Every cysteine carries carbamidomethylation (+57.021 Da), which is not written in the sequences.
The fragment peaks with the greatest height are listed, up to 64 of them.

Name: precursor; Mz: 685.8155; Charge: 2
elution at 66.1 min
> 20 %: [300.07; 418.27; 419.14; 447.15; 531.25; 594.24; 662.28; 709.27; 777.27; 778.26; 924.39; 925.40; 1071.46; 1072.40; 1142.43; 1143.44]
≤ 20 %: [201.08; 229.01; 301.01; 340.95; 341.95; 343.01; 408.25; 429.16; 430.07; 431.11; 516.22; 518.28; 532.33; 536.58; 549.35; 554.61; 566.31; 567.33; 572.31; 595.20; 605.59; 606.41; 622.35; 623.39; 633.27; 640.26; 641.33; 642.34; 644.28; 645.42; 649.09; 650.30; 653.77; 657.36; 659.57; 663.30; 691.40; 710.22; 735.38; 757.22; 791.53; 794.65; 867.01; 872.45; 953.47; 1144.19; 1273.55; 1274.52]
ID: PMAFFDMLNER (very strong, 99%)
Modifications: none
Calculated monoisotopic mass: 1369.6159 Da
Precursor mass error: +0.4 ppm
Explained intensity: 78%
Labelled peaks:
mz,ion
201.08,a2
229.01,b2
300.07,b3
418.27,y3
419.14,a4
429.16,b4-H2O
447.15,b4
531.25,y4
532.33,y4 M+1
594.24,b5
595.20,b5 M+1
644.28,y5-H2O
662.28,y5
663.30,y5 M+1
691.40,b6-H2O
709.27,b6
710.22,b6 M+1
777.27,y6
778.26,y6 M+1
924.39,y7
925.40,y7 M+1
953.47,b8
1071.46,y8
1072.40,y8 M+1
1142.43,y9
1143.44,y9 M+1
1273.55,y10
1274.52,y10 M+1

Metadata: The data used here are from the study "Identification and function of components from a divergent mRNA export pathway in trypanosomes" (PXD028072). The sample material stems from Trypanosoma cruzi Dm28c. Recorded for this sample: strain: Dm28c; treatment: pull-down bait TcSub2. enzyme=trypsin. Data acquired on LTQ Orbitrap XL ETD. The fragment scans are low resolution (about ±0.5 m/z).